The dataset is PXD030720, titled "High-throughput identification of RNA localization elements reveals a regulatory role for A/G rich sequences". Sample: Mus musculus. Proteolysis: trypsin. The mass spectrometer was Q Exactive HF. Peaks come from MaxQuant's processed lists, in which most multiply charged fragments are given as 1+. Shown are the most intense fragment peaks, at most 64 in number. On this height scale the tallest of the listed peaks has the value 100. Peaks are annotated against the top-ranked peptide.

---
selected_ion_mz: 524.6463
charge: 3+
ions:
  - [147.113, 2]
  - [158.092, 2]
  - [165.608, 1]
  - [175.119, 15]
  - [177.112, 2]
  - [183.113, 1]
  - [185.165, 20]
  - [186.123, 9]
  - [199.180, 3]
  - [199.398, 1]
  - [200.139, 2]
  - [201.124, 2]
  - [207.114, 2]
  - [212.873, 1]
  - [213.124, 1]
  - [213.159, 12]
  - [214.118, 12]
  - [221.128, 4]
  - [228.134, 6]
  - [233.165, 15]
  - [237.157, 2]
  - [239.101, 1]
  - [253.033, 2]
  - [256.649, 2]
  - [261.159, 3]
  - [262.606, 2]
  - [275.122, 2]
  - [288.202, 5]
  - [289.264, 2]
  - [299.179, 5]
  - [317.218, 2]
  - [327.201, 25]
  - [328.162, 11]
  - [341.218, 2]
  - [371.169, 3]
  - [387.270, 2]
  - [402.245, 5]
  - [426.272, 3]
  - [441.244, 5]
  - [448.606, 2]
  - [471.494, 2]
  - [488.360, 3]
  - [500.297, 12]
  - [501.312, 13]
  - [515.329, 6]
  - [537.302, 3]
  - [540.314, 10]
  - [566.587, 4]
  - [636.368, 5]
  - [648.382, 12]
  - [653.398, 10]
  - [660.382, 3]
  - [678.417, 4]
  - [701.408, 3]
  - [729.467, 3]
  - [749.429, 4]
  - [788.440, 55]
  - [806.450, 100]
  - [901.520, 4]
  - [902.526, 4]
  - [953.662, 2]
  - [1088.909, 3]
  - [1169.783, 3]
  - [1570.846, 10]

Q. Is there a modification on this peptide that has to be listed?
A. No modifications to list.

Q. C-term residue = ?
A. R (arginine).

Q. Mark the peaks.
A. y1-NH3 158.092, y1 175.119, a2 185.165, int NV-CO 186.123, int IN-CO 200.139, b2 213.159, int NV 214.118, int IN 228.134, y2 288.202, b3 327.201, int NVN 328.162, int NLI 341.218, y3 387.270, b4 426.272, int INVN 441.244, y4 501.312, b5 540.314, b6-NH3 636.368, y5 648.382, b6 653.398, y6 749.429, y7-H2O 788.440, y7 806.450, y8-H2O 901.520, y8-H2O 13C 902.526

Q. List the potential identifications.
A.
1. VINVNLIGTFNVIR, probability 99%

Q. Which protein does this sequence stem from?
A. 3-hydroxyacyl-CoA dehydrogenase type-2 (Hsd17b10, O08756), residues 117 to 130.

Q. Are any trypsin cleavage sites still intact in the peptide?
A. There are none.